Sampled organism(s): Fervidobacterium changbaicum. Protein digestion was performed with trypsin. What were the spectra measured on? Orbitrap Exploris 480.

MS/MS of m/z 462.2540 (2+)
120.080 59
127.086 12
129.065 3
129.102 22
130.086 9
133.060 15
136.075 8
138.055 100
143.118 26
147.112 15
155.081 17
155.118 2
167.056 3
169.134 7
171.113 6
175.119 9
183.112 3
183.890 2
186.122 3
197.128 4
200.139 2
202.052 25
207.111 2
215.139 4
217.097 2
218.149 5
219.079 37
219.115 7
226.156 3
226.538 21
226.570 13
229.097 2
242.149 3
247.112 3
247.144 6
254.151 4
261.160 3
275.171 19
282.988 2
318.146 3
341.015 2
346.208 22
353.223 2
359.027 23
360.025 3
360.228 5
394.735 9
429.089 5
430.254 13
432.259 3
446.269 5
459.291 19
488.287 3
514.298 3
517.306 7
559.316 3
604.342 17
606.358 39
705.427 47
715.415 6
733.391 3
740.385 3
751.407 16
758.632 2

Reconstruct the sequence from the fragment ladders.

The precursor's neutral mass is 922.493 Da, given m/z 462.2540 and charge 2+.

y ions: C-terminus first, starting mass water plus a proton (19.018):
y1 147.112: +128.094 = K
y2 218.149: +71.037 = A
y3 275.171: +57.022 = G
y4 346.208: +71.037 = A
y5 459.291: +113.083 = L/I
y6 606.358: +147.067 = F
y7 705.427: +99.069 = V
Last y ion to MH+: 218.07 = a gap that may be A + M(+15.99), or M + S (this step gives no order)

b series (read from the N-terminus; start 1.007, a proton):
b2 219.079: +218.072 = a gap that may be A + M(+15.99), or M + S (this step gives no order)
b3 318.146: +99.067 = V

Result: <gap 218.072>VFLAGAK, incomplete where a mass is shown. Each L may be isoleucine.

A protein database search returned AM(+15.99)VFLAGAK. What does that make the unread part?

The gap of 218.072 is AM(+15.99), calculated 218.073.
The whole peptide comes to 922.495 Da, against 922.493 measured.

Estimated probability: 0.99
Peak annotations: 120.080 is immonium F, 129.102 is y1-H2O, 130.086 is y1-NH3, 147.112 is y1, 155.081 is b2-CH4SO, 200.139 is y2-H2O, 218.149 is y2, 219.079 is b2, 242.149 is int LAG, 254.151 is b3-CH4SO, 275.171 is y3, 318.146 is b3, 346.208 is y4, 360.228 is int VFL, 430.254 is precursor-CH4SO²⁺, 459.291 is y5, 514.298 is b5-CH4SO, 606.358 is y6, 705.427 is y7